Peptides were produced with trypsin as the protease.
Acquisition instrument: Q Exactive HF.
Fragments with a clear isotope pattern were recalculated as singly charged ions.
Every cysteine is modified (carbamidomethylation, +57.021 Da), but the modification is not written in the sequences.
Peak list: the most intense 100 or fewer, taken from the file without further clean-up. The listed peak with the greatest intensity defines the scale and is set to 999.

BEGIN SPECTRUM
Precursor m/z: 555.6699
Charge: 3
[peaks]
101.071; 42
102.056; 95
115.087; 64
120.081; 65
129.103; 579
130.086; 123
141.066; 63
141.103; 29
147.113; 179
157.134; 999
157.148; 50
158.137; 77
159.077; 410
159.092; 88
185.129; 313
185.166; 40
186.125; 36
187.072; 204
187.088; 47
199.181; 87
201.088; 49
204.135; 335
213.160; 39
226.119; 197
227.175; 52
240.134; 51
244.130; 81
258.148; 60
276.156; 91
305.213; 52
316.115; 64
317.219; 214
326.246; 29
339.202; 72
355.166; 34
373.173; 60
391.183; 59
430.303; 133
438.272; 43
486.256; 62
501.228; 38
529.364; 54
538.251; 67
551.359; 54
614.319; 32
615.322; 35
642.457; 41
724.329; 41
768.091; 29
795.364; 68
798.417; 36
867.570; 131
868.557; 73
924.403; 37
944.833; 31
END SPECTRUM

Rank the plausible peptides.
ALIDKEQPQLVILGK
Reliability: high
Other possibilities: none

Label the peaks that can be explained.
- imm Q, 101.071
- imm E, 102.056
- y1-H2O, 129.103
- y1-NH3, 130.086
- y1, 147.113
- a2, 157.134
- a2 isotope, 158.137
- b2, 185.129
- int(LV-CO), 185.166
- y2-H2O, 186.125
- int(LI-CO), 199.181
- y2, 204.135
- int(LV), 213.160
- int(QP), 226.119
- int(LI), 227.175
- int(KE-H2O), 240.134
- int(DK), 244.130
- int(KE), 258.148
- y3, 317.219
- int(LVI), 326.246
- int(PQL), 339.202
- int(DKE), 373.173
- y4, 430.303
- int(PQLV), 438.272
- int(IDKE), 486.256
- int(DKEQ), 501.228
- int(PQLVI), 551.359
- y6, 642.457
- y8, 867.570

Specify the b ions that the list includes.
b2.

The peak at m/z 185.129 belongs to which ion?
That's b2 at m/z 185.129, in other words the first 2 residues (AL), charge 1+.

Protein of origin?
Electron transfer flavoprotein subunit beta (fixA, Q0KDG0), residues 103 to 117.

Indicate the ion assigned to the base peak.
m/z: 157.134 | Ion: a2 | Description: the first 2 residues (AL), charge 1+, minus CO